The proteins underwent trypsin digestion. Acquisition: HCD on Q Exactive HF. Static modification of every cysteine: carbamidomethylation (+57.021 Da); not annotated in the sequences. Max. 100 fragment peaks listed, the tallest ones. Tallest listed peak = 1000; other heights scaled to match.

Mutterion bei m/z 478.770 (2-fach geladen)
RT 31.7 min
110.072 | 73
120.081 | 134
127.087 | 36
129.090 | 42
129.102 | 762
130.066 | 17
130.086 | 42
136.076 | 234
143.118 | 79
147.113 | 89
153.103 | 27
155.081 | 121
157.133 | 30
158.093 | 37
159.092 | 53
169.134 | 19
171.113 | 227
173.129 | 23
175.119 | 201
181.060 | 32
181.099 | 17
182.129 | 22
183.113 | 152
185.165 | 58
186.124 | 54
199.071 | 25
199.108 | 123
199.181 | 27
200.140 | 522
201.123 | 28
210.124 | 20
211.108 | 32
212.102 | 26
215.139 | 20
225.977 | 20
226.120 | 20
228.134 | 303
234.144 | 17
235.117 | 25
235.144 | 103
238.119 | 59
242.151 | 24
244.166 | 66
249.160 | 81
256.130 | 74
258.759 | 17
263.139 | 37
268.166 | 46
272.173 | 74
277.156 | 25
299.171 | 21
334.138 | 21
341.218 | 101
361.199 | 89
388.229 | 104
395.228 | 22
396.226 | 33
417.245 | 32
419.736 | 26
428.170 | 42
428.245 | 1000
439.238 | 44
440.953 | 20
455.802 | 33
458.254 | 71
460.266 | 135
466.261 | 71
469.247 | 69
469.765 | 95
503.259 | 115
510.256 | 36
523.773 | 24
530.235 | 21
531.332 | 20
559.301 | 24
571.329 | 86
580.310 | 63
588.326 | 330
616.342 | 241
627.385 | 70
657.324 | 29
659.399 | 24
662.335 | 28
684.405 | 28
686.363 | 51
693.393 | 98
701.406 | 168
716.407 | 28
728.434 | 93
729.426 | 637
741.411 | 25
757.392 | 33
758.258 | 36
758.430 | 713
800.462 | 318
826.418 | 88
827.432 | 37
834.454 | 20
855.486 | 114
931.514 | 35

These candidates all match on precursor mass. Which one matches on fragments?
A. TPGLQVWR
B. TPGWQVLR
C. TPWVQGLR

Option A. Ion matches (b and y): 10 for A, 7 for B and 5 for C.

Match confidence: 0.99
Fragment assignments: [(428.245, "y7 2+"), (758.430, "y6"), (588.326, "y4"), (228.134, "a3"), (171.113, "a2"), (175.119, "y1"), (701.406, "y5"), (460.266, "y3"), (199.108, "b2"), (855.486, "y7"), (341.218, "int(LQV)"), (469.765, "precursor-H2O 2+"), (361.199, "y2"), (256.130, "b3"), (238.119, "b3-H2O"), (159.092, "immonium W"), (268.166, "int(PGL)"), (158.093, "y1-NH3"), (396.226, "int(PGLQ)"), (419.736, "y7-NH3 2+"), (741.411, "y6-NH3"), (299.171, "int(GLQ)"), (181.099, "b2-H2O")]